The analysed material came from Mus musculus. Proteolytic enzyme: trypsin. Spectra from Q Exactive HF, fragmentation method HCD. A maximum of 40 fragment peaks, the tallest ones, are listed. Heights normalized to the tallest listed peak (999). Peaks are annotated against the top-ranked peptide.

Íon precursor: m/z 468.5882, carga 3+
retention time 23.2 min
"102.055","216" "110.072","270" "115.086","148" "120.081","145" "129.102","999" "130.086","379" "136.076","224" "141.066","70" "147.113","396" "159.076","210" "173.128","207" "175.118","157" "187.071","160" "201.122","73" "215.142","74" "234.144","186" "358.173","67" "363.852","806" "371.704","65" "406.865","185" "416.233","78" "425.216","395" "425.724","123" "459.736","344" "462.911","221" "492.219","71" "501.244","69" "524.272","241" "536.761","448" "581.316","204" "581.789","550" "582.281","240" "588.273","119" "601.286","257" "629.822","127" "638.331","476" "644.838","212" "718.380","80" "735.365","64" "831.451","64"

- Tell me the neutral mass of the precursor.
  Using (m/z − 1.00728) × 3, the mass is 1402.743 Da.

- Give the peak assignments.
  y1 +K 147.113, y6 718.380, y7²⁺ +L 416.233, y9²⁺ +SE 524.272, y10²⁺ +D 581.789, y11²⁺ +L 638.331, y1-H2O 129.102, y1-NH3 130.086, y11-NH3²⁺ 629.822, p-NH3³⁺ 462.911, imm E 102.055

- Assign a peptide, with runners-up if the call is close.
  KLDSELSRAQEK
Confidence: 99%
Also possible: none

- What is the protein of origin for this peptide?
  Adhesion G protein-coupled receptor B1 (Adgrb1, Q3UHD1), residues 1326 to 1337.